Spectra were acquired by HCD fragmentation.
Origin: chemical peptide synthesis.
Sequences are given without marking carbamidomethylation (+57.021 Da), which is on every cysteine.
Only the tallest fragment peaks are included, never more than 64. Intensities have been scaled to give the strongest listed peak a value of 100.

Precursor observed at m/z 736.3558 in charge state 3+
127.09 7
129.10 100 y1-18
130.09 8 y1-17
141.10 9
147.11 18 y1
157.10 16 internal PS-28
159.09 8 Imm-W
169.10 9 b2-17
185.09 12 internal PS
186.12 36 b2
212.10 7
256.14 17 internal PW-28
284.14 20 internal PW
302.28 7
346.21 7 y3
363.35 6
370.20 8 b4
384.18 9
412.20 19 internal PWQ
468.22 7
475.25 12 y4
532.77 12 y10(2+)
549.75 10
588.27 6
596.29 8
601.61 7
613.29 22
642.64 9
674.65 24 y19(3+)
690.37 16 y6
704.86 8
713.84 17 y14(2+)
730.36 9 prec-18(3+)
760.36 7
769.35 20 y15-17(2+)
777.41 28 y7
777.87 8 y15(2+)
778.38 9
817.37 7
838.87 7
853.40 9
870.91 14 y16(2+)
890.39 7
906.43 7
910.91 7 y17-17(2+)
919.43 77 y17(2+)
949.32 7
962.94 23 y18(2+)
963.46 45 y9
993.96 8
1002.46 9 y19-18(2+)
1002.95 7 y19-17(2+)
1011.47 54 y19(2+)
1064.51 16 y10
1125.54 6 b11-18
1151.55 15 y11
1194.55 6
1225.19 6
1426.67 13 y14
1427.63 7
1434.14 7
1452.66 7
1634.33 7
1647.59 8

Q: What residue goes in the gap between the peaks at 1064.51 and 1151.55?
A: The spacing of 87.04 matches serine (S), whose residue mass is 87.03.

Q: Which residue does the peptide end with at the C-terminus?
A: It is lysine (K).

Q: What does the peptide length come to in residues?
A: The peptide has 21 residues.

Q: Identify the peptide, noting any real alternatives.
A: GKPSPWQSSTSTGESSKEAQK
Confidence: almost certain, 99%
Competing matches: none found